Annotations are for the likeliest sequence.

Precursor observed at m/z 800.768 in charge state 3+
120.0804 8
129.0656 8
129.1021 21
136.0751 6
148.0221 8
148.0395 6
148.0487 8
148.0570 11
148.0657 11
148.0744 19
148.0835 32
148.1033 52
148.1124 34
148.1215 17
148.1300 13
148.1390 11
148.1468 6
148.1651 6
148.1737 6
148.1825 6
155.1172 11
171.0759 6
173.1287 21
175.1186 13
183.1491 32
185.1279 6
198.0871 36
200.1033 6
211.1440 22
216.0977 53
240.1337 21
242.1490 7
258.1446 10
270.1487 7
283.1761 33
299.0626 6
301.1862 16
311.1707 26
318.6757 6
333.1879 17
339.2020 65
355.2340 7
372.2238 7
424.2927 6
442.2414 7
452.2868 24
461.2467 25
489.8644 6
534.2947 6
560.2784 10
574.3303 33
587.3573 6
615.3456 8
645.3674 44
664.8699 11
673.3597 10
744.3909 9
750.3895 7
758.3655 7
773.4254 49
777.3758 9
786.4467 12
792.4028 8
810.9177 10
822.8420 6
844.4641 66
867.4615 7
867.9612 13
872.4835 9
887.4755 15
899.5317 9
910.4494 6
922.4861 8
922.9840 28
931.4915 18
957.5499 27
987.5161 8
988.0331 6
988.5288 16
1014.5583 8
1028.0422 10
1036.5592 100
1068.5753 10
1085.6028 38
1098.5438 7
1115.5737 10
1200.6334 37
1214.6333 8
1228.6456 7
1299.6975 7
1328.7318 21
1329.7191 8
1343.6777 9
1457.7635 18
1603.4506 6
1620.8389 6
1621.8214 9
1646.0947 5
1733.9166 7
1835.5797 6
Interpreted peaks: 129.0656 = b2, 136.0751 = imm(Y), 175.1186 = y1, 183.1491 = internal IP-28, 185.1279 = internal LA, 198.0871 = b3-18, 200.1033 = internal AQ, 211.1440 = internal IP, 216.0977 = b3, 240.1337 = internal EK-18, 242.1490 = internal LQ, 258.1446 = internal EK, 311.1707 = b4-18, 333.1879 = y3, 339.2020 = internal PLQ, 355.2340 = internal LQL, 452.2868 = internal IPLQ, 461.2467 = y4, 534.2947 = internal LYEK, 574.3303 = y5, 615.3456 = internal PLQLY, 645.3674 = y6, 664.8699 = y12(2+), 744.3909 = internal PLQLYE, 773.4254 = y7, 810.9177 = y14(2+), 844.4641 = y8, 867.4615 = y15(2+), 867.9612 = y15(2+)+i, 922.4861 = y16-18(2+), 922.9840 = y16-17(2+), 931.4915 = y16(2+), 957.5499 = y9, 988.0331 = y17(2+), 1028.0422 = y18-17(2+), 1036.5592 = y18(2+), 1068.5753 = y10-17, 1085.6028 = y10, 1200.6334 = y11, 1328.7318 = y12, 1457.7635 = y13, 1620.8389 = y14, 1733.9166 = y15
Proposed sequence: GASIPLQLYEKDQLAQALQSAR
Certainty: 99%
Modifications: none
Explained intensity: 61%
Bond coverage: 19 of 21
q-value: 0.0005

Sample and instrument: For digestion, trypsin was used. Data were collected on Orbitrap Fusion.